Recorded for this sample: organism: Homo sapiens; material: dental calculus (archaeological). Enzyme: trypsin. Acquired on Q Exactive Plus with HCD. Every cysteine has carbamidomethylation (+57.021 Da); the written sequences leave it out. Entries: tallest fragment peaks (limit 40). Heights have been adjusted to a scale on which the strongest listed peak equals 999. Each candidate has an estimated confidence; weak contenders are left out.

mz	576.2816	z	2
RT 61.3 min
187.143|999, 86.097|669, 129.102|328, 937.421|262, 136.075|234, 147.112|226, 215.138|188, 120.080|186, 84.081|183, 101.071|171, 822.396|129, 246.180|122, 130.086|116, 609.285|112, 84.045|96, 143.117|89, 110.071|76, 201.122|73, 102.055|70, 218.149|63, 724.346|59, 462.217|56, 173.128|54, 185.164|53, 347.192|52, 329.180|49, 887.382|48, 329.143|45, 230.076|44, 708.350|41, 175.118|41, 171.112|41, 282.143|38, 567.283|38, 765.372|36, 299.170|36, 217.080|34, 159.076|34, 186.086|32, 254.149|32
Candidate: TLDGGVFDQ(+0.98)AK (prob. 99%)
Modified residues: deamidation on Q9
Calculated mass: 1150.5506 Da
Measured neutral mass: 1150.549 Da
Order taken from the database: T1-L2
Peak annotations:
187.143|999 "a2", 86.097|669 "immonium L/I", 129.102|328 "y1-H2O", 937.421|262 "y9", 136.075|234 "?", 147.112|226 "y1", 215.138|188 "b2", 120.080|186 "immonium F", 84.081|183 "immonium K-NH3", 101.071|171 "?", 822.396|129 "y8", 246.180|122 "?", 130.086|116 "y1-NH3", 609.285|112 "y5", 84.045|96 "?", 143.117|89 "?", 110.071|76 "?", 201.122|73 "y2-NH3", 102.055|70 "?", 218.149|63 "y2", 724.346|59 "?", 462.217|56 "y4", 173.128|54 "?", 185.164|53 "?", 347.192|52 "y3", 329.180|49 "y3-H2O", 887.382|48 "?", 329.143|45 "internal-DGGV", 230.076|44 "internal-DGG", 708.350|41 "y6", 175.118|41 "?", 171.112|41 "?", 282.143|38 "?", 567.283|38 "?", 765.372|36 "y7", 299.170|36 "?", 217.080|34 "?", 159.076|34 "?", 186.086|32 "?", 254.149|32 "?"